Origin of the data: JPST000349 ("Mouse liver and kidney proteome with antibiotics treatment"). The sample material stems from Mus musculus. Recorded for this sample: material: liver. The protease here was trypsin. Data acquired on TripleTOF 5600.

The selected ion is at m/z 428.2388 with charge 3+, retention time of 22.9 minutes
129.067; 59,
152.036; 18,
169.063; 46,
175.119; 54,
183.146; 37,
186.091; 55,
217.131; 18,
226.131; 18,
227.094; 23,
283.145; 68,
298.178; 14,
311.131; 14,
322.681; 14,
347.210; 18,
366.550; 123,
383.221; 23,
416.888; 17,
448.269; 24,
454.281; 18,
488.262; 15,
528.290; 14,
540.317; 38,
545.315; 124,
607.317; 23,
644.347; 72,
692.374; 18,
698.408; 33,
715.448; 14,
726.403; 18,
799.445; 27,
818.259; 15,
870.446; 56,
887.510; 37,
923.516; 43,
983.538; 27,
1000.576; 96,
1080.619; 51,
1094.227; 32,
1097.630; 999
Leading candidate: GQPLSRPFPQR
Estimated probability: 0.90
Other possibilities: none found
Theoretical neutral mass: 1281.6942 Da | Error: +0.3 ppm | Cleavages seen: 4 of 10 | Species: Mus musculus | Observed mass: 1281.695 Da | Order not fixed by the main ion series: G1-Q2, L4-R6, P7-Q10
Labelled peaks: 169.063 is b2-NH3 | 175.119 is y1 | 186.091 is b2 | 283.145 is b3 | 298.178 is internal PLS | 322.681 is y5²⁺ | 366.550 is y9³⁺ | 454.281 is internal PLSR | 488.262 is internal SRPF | 540.317 is y9-H2O²⁺ | 644.347 is y5 | 698.408 is internal PLSRPF | 870.446 is y7-NH3 | 983.538 is y8-NH3 | 1000.576 is y8 | 1080.619 is y9-NH3 | 1097.630 is y9